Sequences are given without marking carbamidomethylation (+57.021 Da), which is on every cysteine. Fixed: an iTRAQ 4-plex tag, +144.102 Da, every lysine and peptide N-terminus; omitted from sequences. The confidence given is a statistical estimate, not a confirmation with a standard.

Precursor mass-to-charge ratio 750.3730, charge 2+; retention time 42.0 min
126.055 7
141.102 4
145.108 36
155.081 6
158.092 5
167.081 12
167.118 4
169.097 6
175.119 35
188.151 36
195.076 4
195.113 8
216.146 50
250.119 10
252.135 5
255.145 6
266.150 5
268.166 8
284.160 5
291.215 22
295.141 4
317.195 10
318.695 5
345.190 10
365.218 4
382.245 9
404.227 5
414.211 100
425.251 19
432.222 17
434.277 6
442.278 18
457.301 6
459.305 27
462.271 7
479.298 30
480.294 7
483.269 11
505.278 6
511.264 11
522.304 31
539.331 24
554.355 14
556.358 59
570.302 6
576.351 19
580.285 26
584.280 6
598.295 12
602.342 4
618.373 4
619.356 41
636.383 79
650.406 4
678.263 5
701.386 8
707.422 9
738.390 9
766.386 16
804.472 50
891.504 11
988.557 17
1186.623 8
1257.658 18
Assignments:
m/z 141.102: int(PA-CO)
m/z 145.108: cleaved tag
m/z 155.081: int(PG)
m/z 158.092: y1-NH3
m/z 167.118: int(PP-CO)
m/z 169.097: int(PA)
m/z 175.119: y1
m/z 188.151: a1
m/z 195.113: int(PP)
m/z 216.146: b1
m/z 252.135: int(PPG)
m/z 266.150: int(PAP)
m/z 268.166: int(PGL)
m/z 317.195: a2
m/z 318.695: y6++
m/z 345.190: b2
m/z 365.218: int(PPGL)
m/z 414.211: b3-H3PO4
m/z 425.251: y4-NH3
m/z 442.278: y4
m/z 462.271: int(PPPGL)
m/z 511.264: b4-H3PO4
m/z 522.304: y5-NH3
m/z 539.331: y5
m/z 598.295: b5-H3PO4
m/z 619.356: y6-NH3
m/z 636.383: y6
m/z 678.263: b5-H2O
m/z 701.386: parent-H3PO4++
m/z 707.422: y7
m/z 766.386: b7-H3PO4
m/z 804.472: y8
m/z 891.504: y9
m/z 988.557: y10
m/z 1186.623: y12-H3PO4
Sequence: AES(+79.97)PSPAPPPGLR 99%
Chemical formula: C60[13C]3H103N17[15N]O22P | Error: +0.8 ppm | Source protein: Spindlin interactor and repressor of chromatin-binding protein (SPINDOC, Q9BUA3) | Position in protein: 306-318 | Organism: Homo sapiens | Neutral mass: 1498.731 Da | Order not shown by the fragments: P10-L12

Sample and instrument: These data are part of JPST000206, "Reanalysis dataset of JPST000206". The sample originates from Homo sapiens. IMAC phosphopeptide enrichment, iTRAQ labelling (metastatic 116/117, parent 114/115), SCX fractionation, reversed-phase LC-MS/MS on LTQ Orbitrap Velos with HCD or CID fragmentation. Cleaved with trypsin. Which instrument? LTQ Orbitrap Velos.